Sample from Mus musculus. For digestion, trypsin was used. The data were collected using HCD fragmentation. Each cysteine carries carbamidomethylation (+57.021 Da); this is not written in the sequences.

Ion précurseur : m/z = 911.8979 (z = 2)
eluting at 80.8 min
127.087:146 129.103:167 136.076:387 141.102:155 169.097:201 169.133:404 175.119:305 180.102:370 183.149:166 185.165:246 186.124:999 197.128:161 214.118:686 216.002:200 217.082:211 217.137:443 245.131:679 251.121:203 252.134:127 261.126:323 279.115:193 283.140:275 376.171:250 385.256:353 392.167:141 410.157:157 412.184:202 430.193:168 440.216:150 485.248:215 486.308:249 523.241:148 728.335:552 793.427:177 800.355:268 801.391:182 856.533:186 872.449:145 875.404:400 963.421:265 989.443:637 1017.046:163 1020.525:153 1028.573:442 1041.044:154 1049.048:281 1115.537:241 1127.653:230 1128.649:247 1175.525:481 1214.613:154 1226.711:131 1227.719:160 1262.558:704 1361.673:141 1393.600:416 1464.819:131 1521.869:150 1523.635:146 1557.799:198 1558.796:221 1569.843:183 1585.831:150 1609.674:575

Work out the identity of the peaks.
175.119 = y1 +R; 485.248 = y3 +YF; 728.335 = y6 +GGE; 875.404 = y7 +F; 989.443 = y8 +N; 1175.525 = y9 +W; 1262.558 = y10 +S; 1393.600 = y11 +M; 1609.674 = y13 +SE; 214.118 = b2 +NV; 430.193 = b4 +SE; 283.140 = b3-H2O; 412.184 = b4-H2O; 186.124 = a2; 136.076 = Imm-Y

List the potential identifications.
NVSEMSWNFGGEYFR [0.99]

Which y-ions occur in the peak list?
y1, y3, y6, y7, y8, y9, y10, y11 and y13.

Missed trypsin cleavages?
No.